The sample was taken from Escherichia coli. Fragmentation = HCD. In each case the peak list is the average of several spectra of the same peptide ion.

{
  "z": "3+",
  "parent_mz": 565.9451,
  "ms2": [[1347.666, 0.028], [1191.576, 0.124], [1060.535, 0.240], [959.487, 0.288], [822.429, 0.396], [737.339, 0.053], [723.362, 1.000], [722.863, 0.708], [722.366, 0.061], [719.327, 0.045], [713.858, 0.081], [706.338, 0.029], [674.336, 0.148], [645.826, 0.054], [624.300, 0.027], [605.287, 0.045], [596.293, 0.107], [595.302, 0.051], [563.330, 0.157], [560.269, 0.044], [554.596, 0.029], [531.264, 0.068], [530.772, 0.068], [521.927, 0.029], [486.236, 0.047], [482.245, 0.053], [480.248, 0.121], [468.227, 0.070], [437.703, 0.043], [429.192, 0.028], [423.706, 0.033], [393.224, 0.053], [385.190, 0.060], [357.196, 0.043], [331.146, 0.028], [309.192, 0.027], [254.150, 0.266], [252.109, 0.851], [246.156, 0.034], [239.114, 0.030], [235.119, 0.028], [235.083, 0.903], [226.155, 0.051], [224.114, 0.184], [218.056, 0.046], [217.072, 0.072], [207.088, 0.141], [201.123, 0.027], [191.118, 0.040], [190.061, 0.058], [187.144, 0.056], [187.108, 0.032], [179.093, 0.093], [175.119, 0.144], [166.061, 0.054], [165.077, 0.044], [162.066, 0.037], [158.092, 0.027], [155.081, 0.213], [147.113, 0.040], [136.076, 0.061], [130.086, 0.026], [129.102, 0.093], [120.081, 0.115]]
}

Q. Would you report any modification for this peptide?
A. Yes, as follows: carbamidomethylation on C10.

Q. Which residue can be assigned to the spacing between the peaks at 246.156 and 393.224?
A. Subtraction gives 147.068, which matches the residue mass of phenylalanine (F) (147.068).

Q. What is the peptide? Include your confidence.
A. NHPGVMTHVC(cam)GLFAR
How sure: 99%

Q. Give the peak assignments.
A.
175.12: y1
246.16: y2
393.22: y3
563.33: y5
723.36: y6
822.43: y7
959.49: y8
480.25: y8++
1060.54: y9
530.77: y9++
1191.58: y10
596.29: y10++
645.83: y11++
1347.67: y12
674.34: y12++
722.86: y13++
482.25: y13+++
252.11: b2
737.34: b7
437.70: b8++
158.09: y1-NH3
706.34: y6-NH3
713.86: y13-H2O++
235.08: b2-NH3
719.33: b7-H2O
429.19: b8-NH3++
224.11: a2
560.27: precursor-NH3+++
155.08: internal PG
190.06: internal C(cam)G-CO
218.06: internal C(cam)G
235.12: internal HP
239.11: internal TH
254.15: internal PGV
331.15: internal C(cam)GL
385.19: internal PGVM
486.24: internal PGVMT
120.08: imm F